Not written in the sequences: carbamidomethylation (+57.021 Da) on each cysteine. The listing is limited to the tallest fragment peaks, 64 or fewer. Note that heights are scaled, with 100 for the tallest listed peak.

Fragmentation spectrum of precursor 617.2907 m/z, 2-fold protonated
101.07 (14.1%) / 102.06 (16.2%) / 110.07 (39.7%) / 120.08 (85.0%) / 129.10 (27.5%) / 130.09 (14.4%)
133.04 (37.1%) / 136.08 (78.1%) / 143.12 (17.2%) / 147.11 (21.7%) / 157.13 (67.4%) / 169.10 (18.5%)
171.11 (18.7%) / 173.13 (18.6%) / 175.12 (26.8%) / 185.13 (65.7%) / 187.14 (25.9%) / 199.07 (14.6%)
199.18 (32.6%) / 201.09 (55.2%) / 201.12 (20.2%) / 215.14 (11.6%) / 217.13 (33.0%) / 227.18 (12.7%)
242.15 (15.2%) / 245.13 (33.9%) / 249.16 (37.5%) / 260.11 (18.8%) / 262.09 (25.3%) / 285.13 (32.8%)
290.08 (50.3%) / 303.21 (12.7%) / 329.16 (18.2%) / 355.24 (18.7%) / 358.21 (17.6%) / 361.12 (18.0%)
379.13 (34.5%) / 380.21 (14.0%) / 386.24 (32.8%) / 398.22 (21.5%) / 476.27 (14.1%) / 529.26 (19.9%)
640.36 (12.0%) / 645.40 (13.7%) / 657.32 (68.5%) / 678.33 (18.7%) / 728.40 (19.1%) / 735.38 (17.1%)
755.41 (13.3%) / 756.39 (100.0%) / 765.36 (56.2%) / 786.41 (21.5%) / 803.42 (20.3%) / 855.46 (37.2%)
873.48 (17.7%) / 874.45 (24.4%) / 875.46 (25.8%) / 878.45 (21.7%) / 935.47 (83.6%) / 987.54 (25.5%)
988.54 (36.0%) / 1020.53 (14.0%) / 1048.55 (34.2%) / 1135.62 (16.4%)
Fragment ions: 379.13: y3, 285.13: b2, 398.22: b3, 529.26: b4, 657.32: b5, 329.16: b5++, 756.39: b6, 855.46: b7, 201.09: y2-H2O, 361.12: y3-H2O, 380.21: b3-H2O, 728.40: a6, 101.07: immonium Q, 102.06: immonium E, 110.07: immonium H, 120.08: immonium F, 133.04: immonium C(cam)
Proposed sequence: HFIMQVVCEA
Certainty: 0.99
Modified residues: only the fixed ones
Theoretical neutral mass: 1232.5682 Da
Matched intensity: 33%
Bonds covered: 6 of 9
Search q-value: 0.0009
Termini: one end was not made by the enzyme
Residues whose order the peaks leave open: H1-F2, C8-A10

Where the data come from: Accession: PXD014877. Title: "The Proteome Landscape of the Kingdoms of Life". Automated in-StageTip (PreOmics iST) lysis, reduction and alkylation at 95 °C, trypsin/LysC digestion; eukaryotic peptides fractionated into 8 high-pH reversed-phase fractions; nanoLC on uPAC micropillar columns, label-free DDA on Q Exactive HF-X. Sample details: organism: Gallus gallus; fraction: high-pH fraction 7. Protease used: trypsin. MS/MS fragmentation: HCD.